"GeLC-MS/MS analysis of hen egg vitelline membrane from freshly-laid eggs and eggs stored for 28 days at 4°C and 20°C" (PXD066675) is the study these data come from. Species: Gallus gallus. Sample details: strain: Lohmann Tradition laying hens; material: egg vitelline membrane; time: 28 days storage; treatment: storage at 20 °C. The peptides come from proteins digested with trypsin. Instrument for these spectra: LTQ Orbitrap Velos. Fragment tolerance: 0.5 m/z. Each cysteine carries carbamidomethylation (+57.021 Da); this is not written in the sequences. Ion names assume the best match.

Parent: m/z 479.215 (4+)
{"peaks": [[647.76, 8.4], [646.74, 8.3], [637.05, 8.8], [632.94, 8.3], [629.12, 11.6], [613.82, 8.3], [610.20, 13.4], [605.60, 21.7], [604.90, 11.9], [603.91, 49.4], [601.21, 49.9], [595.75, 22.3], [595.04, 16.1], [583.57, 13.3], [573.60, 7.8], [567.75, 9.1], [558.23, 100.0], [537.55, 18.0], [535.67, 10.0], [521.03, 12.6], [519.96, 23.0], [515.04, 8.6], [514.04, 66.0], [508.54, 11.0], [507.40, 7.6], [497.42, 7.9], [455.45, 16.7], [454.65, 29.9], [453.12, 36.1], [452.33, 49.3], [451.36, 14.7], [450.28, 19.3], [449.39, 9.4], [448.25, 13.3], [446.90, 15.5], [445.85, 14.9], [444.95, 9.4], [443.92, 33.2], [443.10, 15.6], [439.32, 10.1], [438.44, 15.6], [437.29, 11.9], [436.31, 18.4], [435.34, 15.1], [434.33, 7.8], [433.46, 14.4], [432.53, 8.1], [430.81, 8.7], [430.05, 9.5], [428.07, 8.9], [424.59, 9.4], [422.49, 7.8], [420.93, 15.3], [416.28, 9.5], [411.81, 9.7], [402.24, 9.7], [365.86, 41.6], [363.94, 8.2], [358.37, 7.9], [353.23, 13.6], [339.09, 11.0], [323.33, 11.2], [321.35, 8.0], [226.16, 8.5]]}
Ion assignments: y3 +NYR = 452.33; y13+++ = 558.23; b3 +NQD = 358.37
Likeliest peptide: NQDQHGSFKM(+15.99)CLNYR, probability 80%; or anything else, probability 20%